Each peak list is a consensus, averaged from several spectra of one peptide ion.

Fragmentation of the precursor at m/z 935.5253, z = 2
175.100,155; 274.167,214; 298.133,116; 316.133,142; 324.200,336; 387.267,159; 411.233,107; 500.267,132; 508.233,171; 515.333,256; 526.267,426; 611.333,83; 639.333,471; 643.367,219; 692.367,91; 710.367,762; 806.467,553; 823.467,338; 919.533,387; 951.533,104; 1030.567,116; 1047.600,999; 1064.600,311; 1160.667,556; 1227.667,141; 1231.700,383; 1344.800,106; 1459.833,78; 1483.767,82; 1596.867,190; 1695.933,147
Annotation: 387.267 = y3, 515.333 = y4, 643.367 = y5, 806.467 = y6, 919.533 = y7, 1047.600 = y8, 1160.667 = y9, 1231.700 = y10, 1344.800 = y11, 1459.833 = y12, 324.200 = b3, 411.233 = b4, 526.267 = b5, 639.333 = b6, 710.367 = b7, 823.467 = b8, 951.533 = b9, 1064.600 = b10, 1227.667 = b11, 1483.767 = b13, 1596.867 = b14, 1695.933 = b15, 1030.567 = y8-NH3, 508.233 = b5-H2O, 692.367 = b7-H2O, 611.333 = a6
Call: Q(pyro)VLSDLAIQIYQQLVR
Match probability: 99%
Elemental formula: C85H140N22O25
Intensity explained: 91%
Source protein: Unconventional myosin-Va (Myo5a, Q9QYF3)
Species: Rattus norvegicus

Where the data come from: The sample material stems from Rattus norvegicus. Frag. method: CID.